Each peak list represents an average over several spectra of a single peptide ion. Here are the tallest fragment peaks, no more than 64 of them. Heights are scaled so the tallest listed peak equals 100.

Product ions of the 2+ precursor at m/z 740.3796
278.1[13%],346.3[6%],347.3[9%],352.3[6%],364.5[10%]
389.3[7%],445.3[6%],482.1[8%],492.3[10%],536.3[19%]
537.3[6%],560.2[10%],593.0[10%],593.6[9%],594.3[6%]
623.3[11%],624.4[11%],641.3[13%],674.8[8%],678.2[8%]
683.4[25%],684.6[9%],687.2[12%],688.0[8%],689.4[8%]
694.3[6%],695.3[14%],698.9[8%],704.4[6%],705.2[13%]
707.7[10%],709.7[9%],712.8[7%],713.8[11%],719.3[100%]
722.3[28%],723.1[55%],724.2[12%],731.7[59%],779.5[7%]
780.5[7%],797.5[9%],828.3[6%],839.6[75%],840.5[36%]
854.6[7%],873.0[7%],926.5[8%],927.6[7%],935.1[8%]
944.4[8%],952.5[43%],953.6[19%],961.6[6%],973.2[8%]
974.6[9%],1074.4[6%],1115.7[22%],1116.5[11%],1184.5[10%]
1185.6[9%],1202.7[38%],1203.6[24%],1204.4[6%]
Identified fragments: y3 +LEK (389.3), y4 +F (536.3), y5 +F (683.4), y7 +VG (839.6), y8 +L (952.5), y9 +Y (1115.7), y10 +S (1202.7), b2 +YN (278.1), b5 +SYL (641.3), b7 +VG (797.5), b8 +F (944.4), y10-H2O 2+ (593.0), b5-H2O (623.3), b6-H2O (722.3), b7-H2O (779.5), b8-H2O (926.5), b9-NH3 (1074.4), prec-H2O 2+ (731.7), y4 isotope (537.3), y5 isotope (684.6), y7 isotope (840.5), y8 isotope (953.6), y9 isotope (1116.5), y10 isotope (1203.6)
Possible peptides:
1. YNSYLVGFFLEK, probability 99%
Modified residues: none | Calculated monoisotopic mass: 1478.7446 Da | Backbone bonds with an ion: 7 of 11 | Source protein: E3 ubiquitin-protein ligase ptr1 (ptr1, O13834) | Protein positions: 1630-1641 | Species: Schizosaccharomyces pombe | Order taken from the database: Y1-N2, V6-G7, L10-K12

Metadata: Sample organism: Schizosaccharomyces pombe. Dissociation method: CID. Expect fragment mass errors of up to 0.5 m/z.